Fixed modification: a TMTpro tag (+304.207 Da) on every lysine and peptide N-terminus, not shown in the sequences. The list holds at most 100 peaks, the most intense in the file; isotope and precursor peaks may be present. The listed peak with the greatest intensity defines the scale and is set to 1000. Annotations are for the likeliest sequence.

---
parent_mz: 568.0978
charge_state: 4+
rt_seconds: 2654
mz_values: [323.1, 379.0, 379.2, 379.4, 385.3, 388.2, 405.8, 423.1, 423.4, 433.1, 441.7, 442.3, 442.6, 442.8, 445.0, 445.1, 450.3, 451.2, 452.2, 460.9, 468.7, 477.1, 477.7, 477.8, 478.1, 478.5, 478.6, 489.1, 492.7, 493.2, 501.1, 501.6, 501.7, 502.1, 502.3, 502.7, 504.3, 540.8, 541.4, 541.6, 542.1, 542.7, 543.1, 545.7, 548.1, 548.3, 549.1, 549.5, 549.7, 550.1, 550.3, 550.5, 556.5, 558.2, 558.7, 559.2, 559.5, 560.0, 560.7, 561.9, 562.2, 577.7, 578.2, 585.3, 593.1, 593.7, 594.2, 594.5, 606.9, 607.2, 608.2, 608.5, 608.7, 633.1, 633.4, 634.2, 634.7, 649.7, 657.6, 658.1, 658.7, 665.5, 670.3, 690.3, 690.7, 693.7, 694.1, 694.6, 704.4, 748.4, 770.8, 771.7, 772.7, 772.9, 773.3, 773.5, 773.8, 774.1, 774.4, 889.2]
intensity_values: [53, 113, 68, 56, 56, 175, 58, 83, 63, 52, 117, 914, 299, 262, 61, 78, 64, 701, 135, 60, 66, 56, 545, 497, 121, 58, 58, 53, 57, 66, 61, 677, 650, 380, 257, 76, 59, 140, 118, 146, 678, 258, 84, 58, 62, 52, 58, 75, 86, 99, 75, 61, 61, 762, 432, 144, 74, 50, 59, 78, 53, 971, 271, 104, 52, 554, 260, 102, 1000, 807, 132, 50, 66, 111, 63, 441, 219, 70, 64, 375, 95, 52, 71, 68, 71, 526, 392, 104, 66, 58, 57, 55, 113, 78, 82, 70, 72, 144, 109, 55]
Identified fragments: {"451.2": "y1", "442.6": "y2^2+", "634.2": "y6^2+", "704.4": "b4", "501.6": "b7^2+", "558.2": "b8^2+", "593.7": "b9^2+", "658.7": "b10^2+", "694.1": "b11^2+", "452.2": "y1 13C"}
Match: PSQSANLLAEAKK
Conf.: 0.99
Alternative assignments: none in contention
Monoisotopic mass: 2268.3623 Da
Matched intensity: 22%
Bonds covered: 7 of 12
Species: Staphylococcus aureus
Precursor neutral mass: 2268.362 Da
Residues whose order the peaks leave open: P1-S4, A5-L7

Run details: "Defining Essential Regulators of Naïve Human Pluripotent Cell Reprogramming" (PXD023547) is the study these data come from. Taxon: Homo sapiens. Digestion enzyme: trypsin. MS instrument: Orbitrap Fusion Lumos | fragmentation: CID. MS2 resolution: low (0.5 m/z tolerance).